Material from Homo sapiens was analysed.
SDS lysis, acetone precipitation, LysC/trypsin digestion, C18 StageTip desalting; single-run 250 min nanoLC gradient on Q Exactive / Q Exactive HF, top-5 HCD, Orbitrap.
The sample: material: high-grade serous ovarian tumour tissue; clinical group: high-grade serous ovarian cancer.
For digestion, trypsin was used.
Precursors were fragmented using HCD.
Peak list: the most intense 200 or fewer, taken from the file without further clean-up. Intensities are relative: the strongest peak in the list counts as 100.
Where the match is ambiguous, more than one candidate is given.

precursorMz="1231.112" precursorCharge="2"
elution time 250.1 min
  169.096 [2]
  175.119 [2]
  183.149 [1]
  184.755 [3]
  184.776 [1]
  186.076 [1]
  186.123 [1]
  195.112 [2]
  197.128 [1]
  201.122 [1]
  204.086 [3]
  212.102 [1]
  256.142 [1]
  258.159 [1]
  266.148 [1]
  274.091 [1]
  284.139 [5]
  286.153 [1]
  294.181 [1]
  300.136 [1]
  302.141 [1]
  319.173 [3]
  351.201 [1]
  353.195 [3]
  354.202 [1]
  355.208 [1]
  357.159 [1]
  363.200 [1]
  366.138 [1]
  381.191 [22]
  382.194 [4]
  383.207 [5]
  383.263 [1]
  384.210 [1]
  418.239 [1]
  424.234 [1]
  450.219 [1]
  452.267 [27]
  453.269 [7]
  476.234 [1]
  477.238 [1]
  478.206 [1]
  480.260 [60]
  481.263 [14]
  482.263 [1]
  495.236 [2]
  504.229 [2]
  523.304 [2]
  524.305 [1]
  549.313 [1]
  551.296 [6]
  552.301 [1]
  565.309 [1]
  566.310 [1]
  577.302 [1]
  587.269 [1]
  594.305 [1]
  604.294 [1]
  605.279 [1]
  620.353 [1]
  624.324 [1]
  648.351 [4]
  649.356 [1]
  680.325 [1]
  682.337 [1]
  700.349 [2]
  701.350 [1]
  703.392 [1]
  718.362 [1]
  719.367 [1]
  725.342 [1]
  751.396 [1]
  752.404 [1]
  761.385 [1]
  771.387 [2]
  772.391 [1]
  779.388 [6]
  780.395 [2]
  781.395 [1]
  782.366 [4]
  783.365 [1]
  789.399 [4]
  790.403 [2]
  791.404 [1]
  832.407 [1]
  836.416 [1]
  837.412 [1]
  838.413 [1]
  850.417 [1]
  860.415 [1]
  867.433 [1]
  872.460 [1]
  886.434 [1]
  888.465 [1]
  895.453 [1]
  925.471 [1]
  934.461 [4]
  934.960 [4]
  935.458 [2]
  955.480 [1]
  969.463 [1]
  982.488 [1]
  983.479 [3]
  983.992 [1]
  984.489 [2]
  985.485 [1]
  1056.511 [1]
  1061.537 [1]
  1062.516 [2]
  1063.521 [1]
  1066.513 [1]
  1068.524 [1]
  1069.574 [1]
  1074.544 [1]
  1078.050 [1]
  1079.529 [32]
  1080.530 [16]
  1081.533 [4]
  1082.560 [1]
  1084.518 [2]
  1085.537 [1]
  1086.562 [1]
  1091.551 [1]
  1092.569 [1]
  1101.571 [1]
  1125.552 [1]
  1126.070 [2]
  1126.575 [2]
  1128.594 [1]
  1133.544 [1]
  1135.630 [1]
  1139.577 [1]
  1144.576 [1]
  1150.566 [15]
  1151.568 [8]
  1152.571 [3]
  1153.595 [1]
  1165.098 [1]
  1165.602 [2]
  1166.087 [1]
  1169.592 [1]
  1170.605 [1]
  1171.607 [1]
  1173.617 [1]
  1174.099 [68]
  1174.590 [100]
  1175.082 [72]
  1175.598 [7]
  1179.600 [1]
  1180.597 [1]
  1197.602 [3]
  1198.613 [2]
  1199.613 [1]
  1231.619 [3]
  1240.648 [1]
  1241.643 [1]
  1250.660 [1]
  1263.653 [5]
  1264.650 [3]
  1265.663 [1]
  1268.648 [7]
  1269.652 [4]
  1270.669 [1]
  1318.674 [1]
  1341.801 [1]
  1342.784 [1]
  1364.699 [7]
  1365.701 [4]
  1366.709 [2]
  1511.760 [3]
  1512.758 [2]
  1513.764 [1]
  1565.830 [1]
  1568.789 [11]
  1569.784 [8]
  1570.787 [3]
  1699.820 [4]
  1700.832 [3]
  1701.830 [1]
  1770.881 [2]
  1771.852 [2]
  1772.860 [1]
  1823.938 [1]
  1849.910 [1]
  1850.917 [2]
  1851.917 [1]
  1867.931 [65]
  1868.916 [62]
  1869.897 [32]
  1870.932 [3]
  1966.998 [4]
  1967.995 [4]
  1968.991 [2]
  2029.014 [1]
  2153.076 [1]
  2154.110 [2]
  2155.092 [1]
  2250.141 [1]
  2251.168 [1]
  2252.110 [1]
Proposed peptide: [+43.0058]-APPWVPAMGFTLAPSLGC[+57.0215]FVGSR
Match confidence: firm
Other contenders: none in contention
Modifications: carbamylation on the N-terminus and carbamidomethylation on C18 | Explained intensity: 52% | Cleavages seen: 21 of 22 | From protein: Translocator protein (TSPO, P30536) | Protein positions: 2-24 | Residues the ladder does not order: G21-S22
Fragment matches:
- int PA, 169.10
- y1, 175.12
- int PP, 195.11
- int VP, 197.13
- int SL, 201.12
- b2, 212.10
- int PW-CO, 256.14
- int WV-CO, 258.16
- int PW, 284.14
- int WV, 286.15
- int PAM, 300.14
- y3-NH3, 302.14
- y3, 319.17
- int PAMG, 357.16
- int PPW, 381.19
- int PPW iso1, 382.19
- int PWV, 383.21
- int PWV iso1, 384.21
- y4, 418.24
- int PPWV, 480.26
- int PPWV iso1, 481.26
- int PPWV iso2, 482.26
- b4, 495.24
- int PAMGF, 504.23
- int PWVPA, 551.30
- int PWVPA iso1, 552.30
- y5, 565.31
- a5, 566.31
- b5, 594.31
- int PAMGFT, 605.28
- int PPWVPA, 648.35
- int PPWVPA iso1, 649.36
- int PWVPAM, 682.34
- y6, 725.34
- y7, 782.37
- y7 iso1, 783.37
- y16++, 850.42
- y8, 895.45
- y18-H2O++, 925.47
- y18++, 934.46
- y18++ iso1, 934.96
- y18++ iso2, 935.46
- y9, 982.49
- y19++, 983.99
- y10-H2O, 1061.54
- y10-NH3, 1062.52
- y10-NH3 iso1, 1063.52
- y20-NH3++, 1068.52
- y10, 1079.53
- y10 iso1, 1080.53
- y10 iso2, 1081.53
- y21++, 1125.55
- y11-NH3, 1133.54
- y11, 1150.57
- y11 iso1, 1151.57
- y11 iso2, 1152.57
- y22-H2O++, 1165.10
- y22-H2O++ iso1, 1165.60
- y22++, 1174.10
- y12, 1263.65
- y12 iso1, 1264.65
- y12 iso2, 1265.66
- y13, 1364.70
- y13 iso1, 1365.70
- y13 iso2, 1366.71
- y14, 1511.76
- y14 iso1, 1512.76
- y14 iso2, 1513.76
- y15, 1568.79
- y15 iso1, 1569.78
- y15 iso2, 1570.79
- y16, 1699.82
- y16 iso1, 1700.83
- y16 iso2, 1701.83
- y17, 1770.88
- y18-H2O, 1849.91
- y18-NH3, 1850.92
- y18-NH3 iso1, 1851.92
- y18, 1867.93
- y19, 1967.00
- y19 iso1, 1968.00
- y19 iso2, 1968.99
- y20, 2153.08
- y21, 2250.14